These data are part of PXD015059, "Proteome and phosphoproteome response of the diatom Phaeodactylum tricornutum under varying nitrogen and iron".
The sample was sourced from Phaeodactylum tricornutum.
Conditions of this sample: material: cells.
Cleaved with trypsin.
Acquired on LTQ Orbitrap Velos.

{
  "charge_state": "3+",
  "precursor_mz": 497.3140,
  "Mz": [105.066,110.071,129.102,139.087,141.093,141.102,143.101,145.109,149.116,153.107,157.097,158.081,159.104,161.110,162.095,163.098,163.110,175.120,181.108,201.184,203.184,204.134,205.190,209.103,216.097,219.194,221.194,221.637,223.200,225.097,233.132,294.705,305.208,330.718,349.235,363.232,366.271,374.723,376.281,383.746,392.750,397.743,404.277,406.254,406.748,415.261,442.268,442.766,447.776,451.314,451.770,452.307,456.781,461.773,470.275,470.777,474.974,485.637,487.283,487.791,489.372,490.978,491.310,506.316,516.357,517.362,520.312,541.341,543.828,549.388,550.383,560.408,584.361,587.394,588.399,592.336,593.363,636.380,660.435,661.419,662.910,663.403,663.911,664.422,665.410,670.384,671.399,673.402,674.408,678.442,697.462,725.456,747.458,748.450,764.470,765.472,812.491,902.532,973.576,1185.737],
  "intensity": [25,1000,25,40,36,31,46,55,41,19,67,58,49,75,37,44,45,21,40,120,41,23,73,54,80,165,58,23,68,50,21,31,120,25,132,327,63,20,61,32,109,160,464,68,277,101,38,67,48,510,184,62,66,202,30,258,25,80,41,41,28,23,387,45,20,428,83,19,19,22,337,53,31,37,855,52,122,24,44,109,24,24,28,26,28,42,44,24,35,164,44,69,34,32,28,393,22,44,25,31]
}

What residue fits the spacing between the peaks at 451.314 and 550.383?
For a gap of 99.069, the match is valine (V), with residue mass 99.068.

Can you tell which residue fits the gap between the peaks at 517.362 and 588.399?
The difference is 71.037, which corresponds to alanine (A), residue mass 71.037.

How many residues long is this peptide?
8 residues in total.

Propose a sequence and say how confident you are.
[+304.2054]-VIAHSQVK[+304.2054], confident, 99%

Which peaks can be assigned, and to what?
- immonium H, 110.071
- int(AH-CO), 181.108
- int(AH), 209.103
- int(SQ), 216.097
- int(HS), 225.097
- b4++, 363.232
- y4-NH3++, 374.723
- a1+, 376.281
- b5-H2O++, 397.743
- b1+, 404.277
- b5++, 406.748
- y5-H2O++, 442.766
- y1+, 451.314
- y5++, 451.770
- b6-H2O++, 461.773
- b6++, 470.777
- y6++, 487.283
- a2+, 489.372
- prec-H2O+++, 491.310
- b2+, 517.362
- b7++, 520.312
- y7++, 543.828
- y2+, 550.383
- a3+, 560.408
- b3+, 588.399
- y3-H2O+, 660.435
- y3-NH3+, 661.419
- y3+, 678.442
- a4+, 697.462
- b4+, 725.456
- y4-H2O+, 747.458
- y4-NH3+, 748.450
- y4+, 765.472
- b5+, 812.491
- y5+, 902.532
- y6+, 973.576

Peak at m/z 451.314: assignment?
The ion observed at m/z 451.314 is y1+. It represents the last residue (K), charge 1+.

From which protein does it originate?
60S ribosomal protein L3 (PHATR_13361, B5Y405), residues 160 to 167.

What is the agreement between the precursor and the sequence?
theoretical_mz=497.3152; error=-2.4 ppm.

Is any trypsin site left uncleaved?
No, none.